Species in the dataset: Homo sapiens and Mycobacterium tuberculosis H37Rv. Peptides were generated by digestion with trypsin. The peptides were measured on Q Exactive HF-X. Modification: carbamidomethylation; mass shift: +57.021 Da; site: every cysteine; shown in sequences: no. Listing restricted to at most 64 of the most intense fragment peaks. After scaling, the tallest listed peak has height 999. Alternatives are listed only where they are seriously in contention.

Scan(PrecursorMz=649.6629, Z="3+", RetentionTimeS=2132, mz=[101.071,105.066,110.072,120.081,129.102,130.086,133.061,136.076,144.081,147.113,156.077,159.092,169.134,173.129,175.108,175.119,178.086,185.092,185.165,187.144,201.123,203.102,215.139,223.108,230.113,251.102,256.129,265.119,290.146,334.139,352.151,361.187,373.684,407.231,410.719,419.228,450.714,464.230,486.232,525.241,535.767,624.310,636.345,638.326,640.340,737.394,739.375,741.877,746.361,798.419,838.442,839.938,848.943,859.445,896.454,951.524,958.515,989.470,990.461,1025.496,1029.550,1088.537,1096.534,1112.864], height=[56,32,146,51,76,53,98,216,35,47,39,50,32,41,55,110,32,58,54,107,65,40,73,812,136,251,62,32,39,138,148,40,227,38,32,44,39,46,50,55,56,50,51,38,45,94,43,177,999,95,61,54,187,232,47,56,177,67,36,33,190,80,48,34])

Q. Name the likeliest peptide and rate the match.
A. SYTLTGTGHAVIPGQTGMR [99%]

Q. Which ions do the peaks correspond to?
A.
175.119	y1
464.230	y4
746.361	y7
373.684	y7 2+
859.445	y8
958.515	y9
1029.550	y10
741.877	y15 2+
798.419	y16 2+
848.943	y17 2+
251.102	b2
352.151	b3
989.470	b10
1088.537	b11
839.938	y17-H2O 2+
334.139	b3-H2O
450.714	b9-H2O 2+
486.232	b10-H2O 2+
535.767	b11-H2O 2+
223.108	a2
187.144	internal-TL-CO
215.139	internal-TL
230.113	internal-QT
265.119	internal-YT
101.071	imm. Q
110.072	imm. H
136.076	imm. Y
Probable co-eluting peptide: TTAENEFVM[Oxidation]LK (2+), giving y1 147.113, b2 203.102, y3 407.231, y7 896.454, y8 1025.496, y9 1096.534